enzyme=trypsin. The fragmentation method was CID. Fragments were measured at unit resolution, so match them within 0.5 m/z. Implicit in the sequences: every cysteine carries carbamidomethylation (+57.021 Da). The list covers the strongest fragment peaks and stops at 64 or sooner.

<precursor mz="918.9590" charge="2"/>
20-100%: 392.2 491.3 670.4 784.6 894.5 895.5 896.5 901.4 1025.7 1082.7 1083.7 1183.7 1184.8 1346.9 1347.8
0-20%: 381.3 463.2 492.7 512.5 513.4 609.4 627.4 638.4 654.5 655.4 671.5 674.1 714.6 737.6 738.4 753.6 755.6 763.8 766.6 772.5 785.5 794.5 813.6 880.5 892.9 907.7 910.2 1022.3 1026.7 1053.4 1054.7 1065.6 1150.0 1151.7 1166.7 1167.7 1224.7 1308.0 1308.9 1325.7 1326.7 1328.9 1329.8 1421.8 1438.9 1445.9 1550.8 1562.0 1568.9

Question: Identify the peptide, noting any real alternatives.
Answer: LYDVYTGIQNGTLEDK(+8.01)
Confidence: secure
Other possibilities: none found

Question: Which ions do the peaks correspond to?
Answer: y4 = 512.5; y6 = 670.4; y7 = 784.6; y9 = 1025.7; y10 = 1082.7; y11 = 1183.7; y12 = 1346.9; y12^2 = 674.1; y13 = 1445.9; b3 = 392.2; b4 = 491.3; b5 = 654.5; b6 = 755.6; b11 = 1224.7; b12 = 1325.7; b13 = 1438.9; y3-H2O = 381.3; y7-H2O = 766.6; y8-H2O = 894.5; y8-NH3 = 895.5; y10-NH3 = 1065.6; y11-NH3 = 1166.7; b6-H2O = 737.6; b7-H2O = 794.5; b13-NH3 = 1421.8; b14-NH3 = 1550.8; a4 = 463.2; prec-H2O^2 = 910.2; y6 M+1 = 671.5; b6-H2O M+1 = 738.4; y7 M+1 = 785.5; y8-NH3 M+1 = 896.5; y9 M+1 = 1026.7; y10 M+1 = 1083.7; y11 M+1 = 1184.8; b12 M+1 = 1326.7; y12 M+1 = 1347.8

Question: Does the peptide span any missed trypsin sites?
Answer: Missed sites: 0.